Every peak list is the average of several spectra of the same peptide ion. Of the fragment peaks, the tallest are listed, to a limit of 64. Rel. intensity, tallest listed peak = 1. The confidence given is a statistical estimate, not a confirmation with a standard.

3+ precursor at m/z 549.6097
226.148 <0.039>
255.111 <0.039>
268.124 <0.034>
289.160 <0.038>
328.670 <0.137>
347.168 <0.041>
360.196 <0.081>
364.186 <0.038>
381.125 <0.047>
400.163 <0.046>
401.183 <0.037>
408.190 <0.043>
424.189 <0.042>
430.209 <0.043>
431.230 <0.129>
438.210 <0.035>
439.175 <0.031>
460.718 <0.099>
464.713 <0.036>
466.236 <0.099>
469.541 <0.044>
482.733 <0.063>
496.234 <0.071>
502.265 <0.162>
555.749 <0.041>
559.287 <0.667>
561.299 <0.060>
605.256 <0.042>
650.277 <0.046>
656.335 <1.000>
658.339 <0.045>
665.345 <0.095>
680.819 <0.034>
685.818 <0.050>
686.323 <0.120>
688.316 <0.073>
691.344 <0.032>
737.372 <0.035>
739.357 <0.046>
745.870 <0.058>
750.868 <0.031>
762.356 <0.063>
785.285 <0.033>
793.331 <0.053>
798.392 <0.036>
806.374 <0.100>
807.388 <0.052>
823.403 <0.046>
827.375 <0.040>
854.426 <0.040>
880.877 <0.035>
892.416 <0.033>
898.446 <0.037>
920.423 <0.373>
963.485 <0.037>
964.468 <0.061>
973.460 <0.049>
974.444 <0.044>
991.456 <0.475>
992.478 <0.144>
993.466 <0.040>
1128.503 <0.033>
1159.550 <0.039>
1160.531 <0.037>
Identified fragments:
y2	289.160
y3	360.196
y4	431.230
y5	502.265
y6	559.287
y7	656.335
y7++	328.670
y8++	364.186
y10	898.446
y14++	688.316
b5	466.236
b8	806.374
b9	920.423
b9++	460.718
b10	991.456
b10++	496.234
b10-H2O	973.460
b10-NH3	974.444
b12-NH3	1128.503
a9	892.416
b8 M+1	807.388
Match: GTLGHPWGNAPGAAANR
Estimated confidence: 99%
Mods: none
Molecular formula: C71H107N25O21
Explained intensity: 65%
Bond coverage: 11 of 16
Source protein: Ribulose bisphosphate carboxylase large chain (rbcL, P00874)
Species: Zea mays

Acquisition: The material is from Zea mays. The spectra were recorded with CID fragmentation.